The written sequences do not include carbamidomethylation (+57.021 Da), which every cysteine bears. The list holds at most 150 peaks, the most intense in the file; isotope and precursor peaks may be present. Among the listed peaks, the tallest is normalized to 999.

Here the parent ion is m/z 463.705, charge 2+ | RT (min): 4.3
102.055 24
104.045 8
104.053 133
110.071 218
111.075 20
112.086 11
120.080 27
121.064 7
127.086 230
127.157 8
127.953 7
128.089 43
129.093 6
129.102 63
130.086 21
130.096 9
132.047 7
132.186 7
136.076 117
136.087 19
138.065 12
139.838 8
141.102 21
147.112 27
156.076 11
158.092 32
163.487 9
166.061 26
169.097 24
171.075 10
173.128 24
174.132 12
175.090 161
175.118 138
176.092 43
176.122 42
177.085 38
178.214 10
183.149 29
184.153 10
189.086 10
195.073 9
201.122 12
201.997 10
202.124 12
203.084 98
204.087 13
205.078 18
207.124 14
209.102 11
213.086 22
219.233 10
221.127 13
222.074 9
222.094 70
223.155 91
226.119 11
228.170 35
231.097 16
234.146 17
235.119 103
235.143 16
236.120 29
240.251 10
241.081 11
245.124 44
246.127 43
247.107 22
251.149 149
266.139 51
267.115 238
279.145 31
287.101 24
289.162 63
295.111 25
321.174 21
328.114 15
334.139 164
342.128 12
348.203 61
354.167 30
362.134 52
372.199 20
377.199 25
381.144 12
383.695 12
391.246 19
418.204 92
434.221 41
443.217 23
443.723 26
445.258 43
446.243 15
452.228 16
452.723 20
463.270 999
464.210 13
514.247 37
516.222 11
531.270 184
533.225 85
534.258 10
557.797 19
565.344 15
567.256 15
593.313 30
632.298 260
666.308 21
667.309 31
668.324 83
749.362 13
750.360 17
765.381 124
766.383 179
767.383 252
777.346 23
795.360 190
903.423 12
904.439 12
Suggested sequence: MYVDENR
ID confidence: very high, 99%
Mods: none
Monoisotopic mass: 925.3964 Da
Bonds covered: 6 of 6
Residues whose order the peaks leave open: none
Identified fragments:
immonium E: 102.055
immonium M: 104.053
immonium R-NH3: 112.086
immonium Y: 136.076
y1-NH3: 158.092
y1: 175.118
y1 iso1: 176.122
y4²⁺: 267.115
y2: 289.162
b2: 295.111
y3: 418.204
y4: 533.225
y5: 632.298
y6-H2O: 777.346
y6: 795.360

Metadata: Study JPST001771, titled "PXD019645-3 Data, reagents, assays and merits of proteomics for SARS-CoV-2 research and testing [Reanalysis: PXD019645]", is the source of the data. Experimental condition: material: cells. Digestion protease: trypsin. The measurements were made on Orbitrap Fusion Lumos.